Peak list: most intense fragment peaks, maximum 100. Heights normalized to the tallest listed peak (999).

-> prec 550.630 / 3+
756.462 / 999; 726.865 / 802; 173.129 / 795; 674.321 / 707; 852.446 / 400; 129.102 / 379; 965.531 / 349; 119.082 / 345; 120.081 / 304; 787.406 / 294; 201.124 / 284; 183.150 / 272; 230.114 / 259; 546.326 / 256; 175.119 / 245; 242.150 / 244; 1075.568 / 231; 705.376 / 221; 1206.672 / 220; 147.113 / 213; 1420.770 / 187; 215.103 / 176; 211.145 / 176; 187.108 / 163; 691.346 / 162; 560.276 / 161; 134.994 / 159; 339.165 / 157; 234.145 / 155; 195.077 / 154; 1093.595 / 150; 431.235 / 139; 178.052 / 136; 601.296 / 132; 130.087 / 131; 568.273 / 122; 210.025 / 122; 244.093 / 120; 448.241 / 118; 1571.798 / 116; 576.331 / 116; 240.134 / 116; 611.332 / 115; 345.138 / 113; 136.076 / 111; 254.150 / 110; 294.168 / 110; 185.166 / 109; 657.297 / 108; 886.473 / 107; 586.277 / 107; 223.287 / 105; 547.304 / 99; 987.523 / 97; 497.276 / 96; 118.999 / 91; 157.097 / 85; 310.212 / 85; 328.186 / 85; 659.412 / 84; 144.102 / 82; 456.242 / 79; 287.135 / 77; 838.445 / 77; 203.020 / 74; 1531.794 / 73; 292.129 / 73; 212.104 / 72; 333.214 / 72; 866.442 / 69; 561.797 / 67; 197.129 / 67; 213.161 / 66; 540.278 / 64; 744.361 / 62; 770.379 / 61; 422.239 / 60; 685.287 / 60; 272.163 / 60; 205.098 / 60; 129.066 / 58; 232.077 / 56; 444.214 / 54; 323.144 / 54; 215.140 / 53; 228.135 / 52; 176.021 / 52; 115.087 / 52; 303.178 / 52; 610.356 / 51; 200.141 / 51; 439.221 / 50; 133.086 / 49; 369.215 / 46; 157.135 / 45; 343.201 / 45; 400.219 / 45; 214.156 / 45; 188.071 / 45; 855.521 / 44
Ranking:
- TQDVIQLFEKDVSK | 99%
Chemical formula: C73H120N18O25
Share of listed intensity explained: 25%
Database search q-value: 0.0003
Order not shown by the fragments: T1-Q2
Fragment assignments: 147.113 y1, 234.145 y2, 333.214 y3, 448.241 y4, 576.331 y5, 705.376 y6, 852.446 y7, 965.531 y8, 1093.595 y9, 547.304 y9^2, 1206.672 y10, 1420.770 y12, 230.114 b2, 345.138 b3, 129.102 y1-H2O, 130.087 y1-NH3, 1531.794 y13-NH3, 212.104 b2-H2O, 328.186 internal DVI, 343.201 internal KDV, 120.081 imm. F

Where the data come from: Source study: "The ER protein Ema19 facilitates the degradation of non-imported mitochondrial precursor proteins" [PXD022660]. The study covers Chlamydomonas reinhardtii and Saccharomyces cerevisiae. Conditions of this sample: material: cell lysate; medium: full medium with 2% glucose; extract: GFP-Trap co-immunoprecipitation, on-bead tryptic digest. Proteins were cut into peptides with trypsin. Acquisition was done on Q Exactive HF. Processing: isotope clusters collapsed and converted to charge 1; other peaks left as measured.